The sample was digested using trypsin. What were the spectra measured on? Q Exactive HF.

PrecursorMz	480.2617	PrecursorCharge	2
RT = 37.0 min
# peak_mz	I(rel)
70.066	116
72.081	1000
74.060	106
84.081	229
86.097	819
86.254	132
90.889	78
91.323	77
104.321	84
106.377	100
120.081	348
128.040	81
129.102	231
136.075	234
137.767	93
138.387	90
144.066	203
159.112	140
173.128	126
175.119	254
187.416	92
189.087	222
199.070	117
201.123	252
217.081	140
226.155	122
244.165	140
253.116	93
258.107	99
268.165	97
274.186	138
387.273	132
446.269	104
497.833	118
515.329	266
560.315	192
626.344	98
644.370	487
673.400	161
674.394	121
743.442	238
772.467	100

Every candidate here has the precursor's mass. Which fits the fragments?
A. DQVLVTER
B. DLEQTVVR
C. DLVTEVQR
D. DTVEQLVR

Pick D, DTVEQLVR. Ion types: b and y; matched: 1 for A, 2 for B, 1 for C and 7 for D.

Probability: 99%
Assigned peaks:
| m/z | ion |
|---|---|
| 72.08 | immonium V |
| 74.06 | immonium T |
| 86.10 | immonium L/I |
| 173.13 | internal TV-CO |
| 175.12 | y1 |
| 189.09 | a2 |
| 199.07 | b2-H2O |
| 201.12 | internal TV |
| 217.08 | b2 |
| 258.11 | internal EQ |
| 274.19 | y2 |
| 387.27 | y3 |
| 515.33 | y4 |
| 644.37 | y5 |
| 743.44 | y6 |